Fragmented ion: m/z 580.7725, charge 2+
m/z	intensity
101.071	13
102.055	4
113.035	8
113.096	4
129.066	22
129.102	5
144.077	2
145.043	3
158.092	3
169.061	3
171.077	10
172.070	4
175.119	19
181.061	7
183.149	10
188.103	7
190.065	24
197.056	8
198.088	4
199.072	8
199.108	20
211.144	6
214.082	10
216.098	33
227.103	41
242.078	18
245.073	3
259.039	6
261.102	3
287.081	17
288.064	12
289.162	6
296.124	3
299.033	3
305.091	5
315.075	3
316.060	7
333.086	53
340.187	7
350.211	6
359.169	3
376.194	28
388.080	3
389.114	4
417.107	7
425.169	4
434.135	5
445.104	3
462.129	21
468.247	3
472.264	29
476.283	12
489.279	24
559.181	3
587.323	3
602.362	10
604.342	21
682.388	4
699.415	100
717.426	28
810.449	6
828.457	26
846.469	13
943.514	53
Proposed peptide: [+57.0215]-C[+57.0215]DEPILSNR, probability 80% or C[+57.0215]D[+57.0215]EPILSNR, probability 10%
Source protein: Phosphatidylethanolamine-binding protein 1 (PEBP1, P30086)
Protein's organism: Homo sapiens
Peak labels (top candidate): {"E immonium": 102.055, "y1-NH3": 158.092, "y1": 175.119, "internal-PI-CO": 183.149, "a1": 190.065, "internal-EP-CO": 199.108, "internal-PI": 211.144, "internal-EP": 227.103, "y2": 289.162, "a2": 305.091, "b2-H2O": 315.075, "b2": 333.086, "internal-EPI": 340.187, "y6^2+": 350.211, "y3-NH3": 359.169, "y3": 376.194, "a3": 434.135, "b3": 462.129, "y4": 489.279, "b4": 559.181, "y5": 602.362, "y6-NH3": 682.388, "y6": 699.415, "y7-H2O": 810.449, "y7": 828.457}

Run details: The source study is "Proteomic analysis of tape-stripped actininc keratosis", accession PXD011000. Sample source (organism): Homo sapiens. Sample conditions: material: skin stratum corneum (tape strip); clinical group: actinic keratosis lesion. Protease: trypsin. For these measurements the instrument was Q Exactive and fragmentation was done by HCD.